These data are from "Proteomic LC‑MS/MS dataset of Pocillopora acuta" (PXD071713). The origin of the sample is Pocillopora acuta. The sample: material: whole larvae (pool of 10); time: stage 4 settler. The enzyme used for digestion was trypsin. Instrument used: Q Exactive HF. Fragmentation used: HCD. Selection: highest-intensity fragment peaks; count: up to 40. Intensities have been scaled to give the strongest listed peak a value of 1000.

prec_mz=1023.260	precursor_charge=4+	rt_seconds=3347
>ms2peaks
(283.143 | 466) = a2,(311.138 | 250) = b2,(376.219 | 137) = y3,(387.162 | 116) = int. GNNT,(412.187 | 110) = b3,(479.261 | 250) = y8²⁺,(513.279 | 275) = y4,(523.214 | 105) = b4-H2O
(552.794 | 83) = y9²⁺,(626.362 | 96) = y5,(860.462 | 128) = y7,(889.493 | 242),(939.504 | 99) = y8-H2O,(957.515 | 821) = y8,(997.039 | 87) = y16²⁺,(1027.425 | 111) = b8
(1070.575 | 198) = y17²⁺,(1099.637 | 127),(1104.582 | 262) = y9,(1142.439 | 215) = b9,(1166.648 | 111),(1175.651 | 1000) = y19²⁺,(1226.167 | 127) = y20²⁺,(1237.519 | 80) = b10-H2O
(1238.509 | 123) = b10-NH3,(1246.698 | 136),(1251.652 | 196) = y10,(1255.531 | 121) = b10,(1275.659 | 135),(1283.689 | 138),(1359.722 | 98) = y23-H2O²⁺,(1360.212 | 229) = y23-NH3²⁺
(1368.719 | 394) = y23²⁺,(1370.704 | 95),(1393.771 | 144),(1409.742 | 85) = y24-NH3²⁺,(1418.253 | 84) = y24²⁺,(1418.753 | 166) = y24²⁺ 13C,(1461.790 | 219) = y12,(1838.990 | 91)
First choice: FYTEEGNWDLVGNNTPIFFIRDPIFFPSFIHTQK [high, 99%]
Formula: C196H273N45O52
Calculated monoisotopic mass: 4089.0101 Da
Intensity explained: 85%
Backbone bonds with an ion: 18 of 33
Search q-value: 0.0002